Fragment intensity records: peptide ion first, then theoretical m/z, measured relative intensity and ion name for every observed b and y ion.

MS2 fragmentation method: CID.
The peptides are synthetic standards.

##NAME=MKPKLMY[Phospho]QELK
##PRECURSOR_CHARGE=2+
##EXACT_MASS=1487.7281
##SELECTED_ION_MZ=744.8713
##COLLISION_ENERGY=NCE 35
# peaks
(260.14;6) [b2]
(485.29;2) [b4]
(517.30;1) [y4]
(566.78;3) [y8(2+)]
(598.37;3) [b5]
(615.30;100) [y9(2+)]
(671.82;7) [b10(2+)]
(679.35;4) [y10(2+)]
(729.41;3) [b6]
(760.33;5) [y5]
(891.37;9) [y6]
(972.44;1) [b7]
(1004.45;17) [y7]
(1100.50;1) [b8]
(1132.55;3) [y8]
(1229.55;30) [b9]
(1342.63;3) [b10]

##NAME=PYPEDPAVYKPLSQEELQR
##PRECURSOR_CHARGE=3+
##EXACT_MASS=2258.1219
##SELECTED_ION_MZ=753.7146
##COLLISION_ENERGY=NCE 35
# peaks
(261.12;3) [b2]
(550.29;2) [y9(2+)]
(602.25;3) [b5]
(695.87;1) [y11(2+)]
(745.40;1) [y12(2+)]
(829.45;19) [y14(2+)]
(886.96;4) [y15(2+)]
(951.48;2) [y16(2+)]
(1000.01;100) [y17(2+)]
(1081.54;3) [y18(2+)]
(1099.57;3) [y9]

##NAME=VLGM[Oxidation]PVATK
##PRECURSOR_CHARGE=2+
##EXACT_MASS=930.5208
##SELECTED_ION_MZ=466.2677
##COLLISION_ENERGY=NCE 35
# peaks
(213.16;20) [b2]
(248.16;1) [y2]
(270.18;2) [b3]
(319.20;3) [y3]
(360.19;4) [y7(2+)]
(417.22;25) [b4]
(418.27;2) [y4]
(515.32;19) [y5]
(613.34;3) [b6]
(662.35;3) [y6]
(684.37;1) [b7]
(719.38;100) [y7]
(785.42;2) [b8]
(832.46;4) [y8]

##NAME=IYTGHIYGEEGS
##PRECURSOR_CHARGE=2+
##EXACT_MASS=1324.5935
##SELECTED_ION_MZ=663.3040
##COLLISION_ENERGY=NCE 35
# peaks
(277.15;16) [b2]
(292.11;14) [y3]
(378.20;5) [b3]
(421.16;2) [y4]
(435.22;2) [b4]
(446.20;1) [y8(2+)]
(474.71;1) [y9(2+)]
(478.18;18) [y5]
(517.75;11) [b9(2+)]
(525.23;12) [y10(2+)]
(572.28;12) [b5]
(582.27;79) [b10(2+)]
(606.76;9) [y11(2+)]
(610.78;100) [b11(2+)]
(641.24;30) [y6]
(685.37;36) [b6]
(754.33;8) [y7]
(848.43;75) [b7]
(891.38;3) [y8]
(905.45;14) [b8]
(948.41;11) [y9]
(1034.49;79) [b9]
(1049.45;59) [y10]
(1163.54;36) [b10]
(1212.52;3) [y11]
(1220.56;4) [b11]

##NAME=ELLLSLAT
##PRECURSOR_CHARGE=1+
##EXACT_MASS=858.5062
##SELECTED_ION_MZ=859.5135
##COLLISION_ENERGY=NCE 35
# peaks
(356.22;3) [b3]
(469.30;4) [b4]
(504.30;2) [y5]
(556.33;10) [b5]
(617.39;4) [y6]
(669.42;37) [b6]
(730.47;1) [y7]
(740.46;100) [b7]